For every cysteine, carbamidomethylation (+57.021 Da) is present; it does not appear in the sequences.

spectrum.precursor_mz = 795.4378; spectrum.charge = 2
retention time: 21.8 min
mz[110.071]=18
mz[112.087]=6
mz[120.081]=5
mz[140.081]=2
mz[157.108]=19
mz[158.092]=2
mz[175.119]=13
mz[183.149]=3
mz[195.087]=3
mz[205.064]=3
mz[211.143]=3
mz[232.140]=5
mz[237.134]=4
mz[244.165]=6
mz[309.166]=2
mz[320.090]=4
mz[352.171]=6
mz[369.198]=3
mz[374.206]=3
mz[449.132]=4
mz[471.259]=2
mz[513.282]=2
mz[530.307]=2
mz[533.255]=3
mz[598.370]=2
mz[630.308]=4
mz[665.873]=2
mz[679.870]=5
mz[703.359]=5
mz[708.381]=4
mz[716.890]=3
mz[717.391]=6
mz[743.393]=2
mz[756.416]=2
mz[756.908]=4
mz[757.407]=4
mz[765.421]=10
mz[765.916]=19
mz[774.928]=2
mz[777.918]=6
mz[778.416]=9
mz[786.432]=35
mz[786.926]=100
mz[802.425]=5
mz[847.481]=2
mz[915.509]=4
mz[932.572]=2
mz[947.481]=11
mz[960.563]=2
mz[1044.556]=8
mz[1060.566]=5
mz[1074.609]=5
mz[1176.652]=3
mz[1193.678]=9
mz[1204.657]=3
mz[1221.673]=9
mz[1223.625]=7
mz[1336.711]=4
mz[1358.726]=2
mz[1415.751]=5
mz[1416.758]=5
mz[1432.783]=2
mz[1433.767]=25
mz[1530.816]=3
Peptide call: RPLYIGFLGGFHGR (0.99)
PTMs: none
Formula: C76H112N22O16
Precursor mass error: -1.0 ppm
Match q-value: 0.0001
Observed mass: 1588.861 Da
Stretches of unproven order: G6-F7
Marked peaks: 110.07 H immonium | 112.09 R-NH3 immonium | 120.08 F immonium | 157.11 y1-H2O | 158.09 y1-NH3 | 175.12 y1 | 183.15 int. PL-CO | 195.09 int. HG | 211.14 int. PL | 232.14 y2 | 237.13 b2-NH3 | 352.17 y3-NH3 | 369.20 y3 | 374.21 int. PLY | 513.28 b4-NH3 | 530.31 b4 | 630.31 y6 | 679.87 b12++ | 708.38 b13++ | 717.39 y13++ | 743.39 y7 | 786.43 precursor-H2O++ | 786.93 precursor-NH3++ | 847.48 b7 | 932.57 a8 | 947.48 y9 | 960.56 b8 | 1060.57 y10 | 1074.61 b10 | 1193.68 a11 | 1204.66 b11-NH3 | 1221.67 b11 | 1223.63 y11 | 1336.71 y12 | 1358.73 b12 | 1415.75 b13 | 1416.76 b13 isotope | 1433.77 y13

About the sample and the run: The sample: organism: SEM1b microbial consortium (Ruminiclostridium thermocellum, Coprothermobacter proteolyticus, Methanothermobacter thermautotrophicus and others); material: cells from culture; medium: spruce cellulose medium; time: 18 h. The protein sample was treated with trypsin for digestion. Note that the data were acquired on Q Exactive with HCD fragmentation.